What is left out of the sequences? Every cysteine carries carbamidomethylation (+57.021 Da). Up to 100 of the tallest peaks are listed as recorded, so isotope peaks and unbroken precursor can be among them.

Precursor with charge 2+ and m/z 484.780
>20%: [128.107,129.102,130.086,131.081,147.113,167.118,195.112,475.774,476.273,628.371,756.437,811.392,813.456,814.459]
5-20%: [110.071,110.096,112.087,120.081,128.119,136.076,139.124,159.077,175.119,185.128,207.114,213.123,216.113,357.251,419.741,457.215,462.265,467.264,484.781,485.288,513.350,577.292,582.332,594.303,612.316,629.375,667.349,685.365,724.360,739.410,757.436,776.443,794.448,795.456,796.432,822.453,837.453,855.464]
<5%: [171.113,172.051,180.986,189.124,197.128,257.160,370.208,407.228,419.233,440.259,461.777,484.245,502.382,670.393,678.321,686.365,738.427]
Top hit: [Acetyl]-LGQDRPIK
Conf.: 0.85
Formula: C42H73N13O13
Calculated mass: 967.5451 Da
Cleavages seen: 6 of 7
Organism: Mus musculus
Stretches of unproven order: P6-I7
Ion assignments:
m/z 147.11: y1+ +K
m/z 357.25: y3+ +PI
m/z 513.35: y4+ +R
m/z 628.37: y5+ +D
m/z 756.44: y6+ +Q
m/z 813.46: y7+ +G
m/z 407.23: y7++
m/z 213.12: b2+ +[Acetyl]-LG
m/z 612.32: b5+ +QDR
m/z 822.45: b7+ +PI
m/z 129.10: y1-H2O+
m/z 130.09: y1-NH3+
m/z 738.43: y6-H2O+
m/z 739.41: y6-NH3+
m/z 370.21: y6-NH3++
m/z 796.43: y7-NH3+
m/z 195.11: b2-H2O+
m/z 594.30: b5-H2O+
m/z 128.11: a1+
m/z 185.13: a2+
m/z 794.45: a7+
m/z 475.77: precursor-H2O++
m/z 484.78: precursor++
m/z 457.22: int(GQDR)
m/z 112.09: imm R-NH3
m/z 476.27: precursor-H2O++ 13C
m/z 629.38: y5+ 13C
m/z 757.44: y6+ 13C
m/z 795.46: a7+ 13C
m/z 814.46: y7+ 13C

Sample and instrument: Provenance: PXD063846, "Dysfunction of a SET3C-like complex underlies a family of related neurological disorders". The specimen is from Mus musculus. Experimental condition: strain: Flp-In T-REx 293; material: cells; genotype: TBLR1 knockout; treatment: bait: wild-type TBLR1-mCherry. The proteins underwent trypsin digestion. Fragmentation by HCD.